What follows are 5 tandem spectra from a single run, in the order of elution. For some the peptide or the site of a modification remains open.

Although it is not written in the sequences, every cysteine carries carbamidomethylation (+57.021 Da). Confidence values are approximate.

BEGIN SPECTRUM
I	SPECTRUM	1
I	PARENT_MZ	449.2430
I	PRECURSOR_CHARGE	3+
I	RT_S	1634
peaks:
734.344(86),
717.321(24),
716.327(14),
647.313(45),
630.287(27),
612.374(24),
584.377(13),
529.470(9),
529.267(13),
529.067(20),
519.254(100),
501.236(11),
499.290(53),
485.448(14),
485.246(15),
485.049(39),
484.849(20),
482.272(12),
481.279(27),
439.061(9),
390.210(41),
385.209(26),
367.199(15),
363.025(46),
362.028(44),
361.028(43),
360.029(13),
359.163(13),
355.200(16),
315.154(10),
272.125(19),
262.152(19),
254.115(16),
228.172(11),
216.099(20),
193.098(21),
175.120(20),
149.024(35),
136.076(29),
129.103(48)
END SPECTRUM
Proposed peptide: KVPSSISQEQSR
Chance of being right: 99%
Mass error: +5.5 ppm; Order taken from the database: K1-V2, P3-S5
Ion assignments: y1 +R = 175.12 | y2 +S = 262.15 | y3 +Q = 390.21 | y4 +E = 519.25 | y5 +Q = 647.31 | y6 +S = 734.34 | b2 +KV = 228.17 | b5 +PSS = 499.29 | b6 +I = 612.37 | y5-NH3 = 630.29 | y5-H2O^2 = 315.15 | y6-NH3 = 717.32 | y6-NH3^2 = 359.16 | b5-H2O = 481.28 | a6 = 584.38 | int SQ = 216.10 | int PSS-H2O = 254.12 | int PSS = 272.13 | int PSSI = 385.21

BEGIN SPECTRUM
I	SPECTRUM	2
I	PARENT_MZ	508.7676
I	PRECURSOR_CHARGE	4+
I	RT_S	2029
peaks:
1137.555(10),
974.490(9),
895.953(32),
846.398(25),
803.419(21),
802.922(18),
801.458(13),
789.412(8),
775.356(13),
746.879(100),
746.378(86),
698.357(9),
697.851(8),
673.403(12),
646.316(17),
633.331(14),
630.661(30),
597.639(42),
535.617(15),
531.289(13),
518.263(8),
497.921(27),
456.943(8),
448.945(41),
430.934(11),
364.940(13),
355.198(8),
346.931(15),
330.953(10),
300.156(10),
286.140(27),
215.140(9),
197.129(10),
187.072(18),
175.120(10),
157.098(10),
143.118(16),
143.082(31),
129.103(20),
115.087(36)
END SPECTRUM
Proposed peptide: AAVGELPEKSKLQEIYQE
Chance of being right: 90%
Mass error: -5.5 ppm; Order taken from the database: G4-E5, S10-E18
Ion assignments: y9 = 1137.56 | y10^2 +K = 633.33 | y11^2 +E = 697.85 | y12^2 +P = 746.38 | y12^3 = 497.92 | y13^2 +L = 802.92 | y13^3 = 535.62 | y15^2 +GE = 895.95 | y15^3 = 597.64 | y16^3 +V = 630.66 | b2 +AA = 143.08 | a2 = 115.09 | y11^2+i = 698.36 | y12^2+i = 746.88 | y13^2+i = 803.42

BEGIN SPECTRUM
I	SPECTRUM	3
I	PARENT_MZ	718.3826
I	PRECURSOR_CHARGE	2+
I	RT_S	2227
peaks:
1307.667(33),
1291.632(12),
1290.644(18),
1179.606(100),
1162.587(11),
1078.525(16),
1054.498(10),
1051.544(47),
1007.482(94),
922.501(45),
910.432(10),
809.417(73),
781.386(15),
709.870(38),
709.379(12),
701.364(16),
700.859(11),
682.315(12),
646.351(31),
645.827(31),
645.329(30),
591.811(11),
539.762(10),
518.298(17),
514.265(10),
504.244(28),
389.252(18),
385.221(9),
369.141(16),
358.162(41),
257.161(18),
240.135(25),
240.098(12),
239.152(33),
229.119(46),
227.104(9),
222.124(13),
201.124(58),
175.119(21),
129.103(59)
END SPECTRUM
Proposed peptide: KQQEIYQELTR
Chance of being right: 99%
Mass error: +2.8 ppm; Order taken from the database: L9-T10
Ion assignments: y1 +R = 175.12 | y3 +LT = 389.25 | y4 +E = 518.30 | y5 +Q = 646.35 | y6 +Y = 809.42 | y7 +I = 922.50 | y8 +E = 1051.54 | y9 +Q = 1179.61 | y10 +Q = 1307.67 | b2 +KQ = 257.16 | b3 +Q = 385.22 | b4 +E = 514.27 | y9-NH3 = 1162.59 | y10-NH3 = 1290.64 | y10-H2O^2 = 645.33 | y10-NH3^2 = 645.83 | b2-H2O = 239.15 | b2-NH3 = 240.14 | precursor-H2O^2 = 709.38 | precursor-NH3^2 = 709.87

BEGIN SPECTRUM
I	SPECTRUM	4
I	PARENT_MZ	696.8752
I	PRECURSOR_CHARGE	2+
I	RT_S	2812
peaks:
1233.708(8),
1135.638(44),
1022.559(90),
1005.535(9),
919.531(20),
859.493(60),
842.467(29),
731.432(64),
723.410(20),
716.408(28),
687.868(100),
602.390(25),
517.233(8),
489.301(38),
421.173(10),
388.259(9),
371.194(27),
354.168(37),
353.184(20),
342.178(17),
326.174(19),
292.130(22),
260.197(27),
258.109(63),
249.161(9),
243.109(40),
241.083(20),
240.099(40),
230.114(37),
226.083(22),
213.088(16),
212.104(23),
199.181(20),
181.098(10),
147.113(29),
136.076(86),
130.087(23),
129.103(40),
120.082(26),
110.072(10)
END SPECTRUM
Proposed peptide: QEIYQELTQLK
Chance of being right: 99%
Mass error: +4.4 ppm; Order taken from the database: Q1-E2
Ion assignments: y1 +K = 147.11 | y2 +L = 260.20 | y3 +Q = 388.26 | y4 +T = 489.30 | y5 +L = 602.39 | y6 +E = 731.43 | y7 +Q = 859.49 | y8 +Y = 1022.56 | y9 +I = 1135.64 | b2 +QE = 258.11 | b3 +I = 371.19 | y1-H2O = 129.10 | y1-NH3 = 130.09 | y7-NH3 = 842.47 | y8-NH3 = 1005.54 | b2-H2O = 240.10 | b2-NH3 = 241.08 | b3-H2O = 353.18 | b3-NH3 = 354.17 | b4-NH3 = 517.23 | a2 = 230.11 | precursor-H2O^2 = 687.87 | int YQ = 292.13 | int YQE = 421.17 | Imm-Y = 136.08

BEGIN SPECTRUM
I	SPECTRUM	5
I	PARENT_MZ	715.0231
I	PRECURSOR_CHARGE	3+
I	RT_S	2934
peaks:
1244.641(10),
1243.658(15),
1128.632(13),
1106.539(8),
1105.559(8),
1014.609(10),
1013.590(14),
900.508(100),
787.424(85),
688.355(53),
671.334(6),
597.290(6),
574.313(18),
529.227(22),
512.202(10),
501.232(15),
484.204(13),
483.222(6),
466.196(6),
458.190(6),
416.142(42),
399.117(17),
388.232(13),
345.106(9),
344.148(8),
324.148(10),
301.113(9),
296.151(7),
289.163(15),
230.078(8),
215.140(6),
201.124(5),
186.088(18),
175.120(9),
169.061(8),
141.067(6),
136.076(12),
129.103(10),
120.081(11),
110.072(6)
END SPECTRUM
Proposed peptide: DLGDGQKAN[Deamidated]DDIIVNWVNR
Chance of being right: 50%
Alternatives: DLGDGQ[Deamidated]KANDDIIVNWVNR (45%); DLGDGQKANDDIIVNWVNR at M+1 (5%)
Ion assignments, assuming the first: y1 +R = 175.12 | y2 +N = 289.16 | y3 +V = 388.23 | y4 +W = 574.31 | y5 +N = 688.36 | y6 +V = 787.42 | y7 +I = 900.51 | y8 +I = 1013.59 | y10 +DD = 1243.66 | b5 = 458.19 | y5-NH3 = 671.33 | a2 = 201.12 | int GQ = 186.09 | int GDG = 230.08 | int DGQ = 301.11 | int DDI = 344.15

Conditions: The analysed material came from Homo sapiens. Peptides were fragmented with HCD.